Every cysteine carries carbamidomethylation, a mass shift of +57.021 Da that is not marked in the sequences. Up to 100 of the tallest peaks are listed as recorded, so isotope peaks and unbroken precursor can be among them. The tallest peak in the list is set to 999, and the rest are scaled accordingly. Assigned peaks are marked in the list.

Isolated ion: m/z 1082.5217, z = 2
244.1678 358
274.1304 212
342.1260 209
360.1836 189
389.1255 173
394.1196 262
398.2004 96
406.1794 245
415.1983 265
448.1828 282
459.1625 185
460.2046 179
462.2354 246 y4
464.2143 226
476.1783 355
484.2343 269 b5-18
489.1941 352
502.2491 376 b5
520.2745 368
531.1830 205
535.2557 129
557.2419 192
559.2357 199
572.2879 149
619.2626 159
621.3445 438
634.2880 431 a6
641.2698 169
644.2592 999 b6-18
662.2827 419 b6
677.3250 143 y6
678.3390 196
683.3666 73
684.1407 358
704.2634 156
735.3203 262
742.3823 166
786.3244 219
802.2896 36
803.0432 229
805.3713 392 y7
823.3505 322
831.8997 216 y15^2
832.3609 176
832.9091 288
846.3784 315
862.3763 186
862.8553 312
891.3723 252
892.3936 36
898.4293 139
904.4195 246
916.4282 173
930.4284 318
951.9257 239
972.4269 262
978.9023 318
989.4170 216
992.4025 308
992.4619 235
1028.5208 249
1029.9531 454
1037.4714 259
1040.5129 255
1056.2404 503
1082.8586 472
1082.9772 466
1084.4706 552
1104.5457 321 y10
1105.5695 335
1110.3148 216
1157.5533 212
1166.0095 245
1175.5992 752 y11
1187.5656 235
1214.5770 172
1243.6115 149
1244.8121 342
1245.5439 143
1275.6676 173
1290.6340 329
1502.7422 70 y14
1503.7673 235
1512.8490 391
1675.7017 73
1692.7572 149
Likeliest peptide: SVDLSCPMVALSVQNTAESR (strong, 90%)
Modifications: only the fixed ones; Monoisotopic mass: 2163.0300 Da; Precursor mass error: -0.5 ppm; Matched intensity: 20%; Protein: Lamin tail domain-containing protein 2 (Lmntd2, Q0VET5); Taxon: Mus musculus

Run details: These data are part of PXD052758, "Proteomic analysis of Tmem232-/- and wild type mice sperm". The sample material stems from Mus musculus. The study asks how loss of the transmembrane protein TMEM232 causes immotile, malformed sperm and male infertility in mice. Sperm from caudal epididymides of three Tmem232 knockout and three wild-type adult mice were compared by TMT-labelled quantitative proteomics. Conditions of this sample: material: sperm from caudal epididymis; time: 8 weeks old; multiplexed genotypes: Tmem232 knockout and wild type. The proteins were cleaved with trypsin. The measurements were made on timsTOF Pro. Note that fragments of known charge are reported as if singly charged.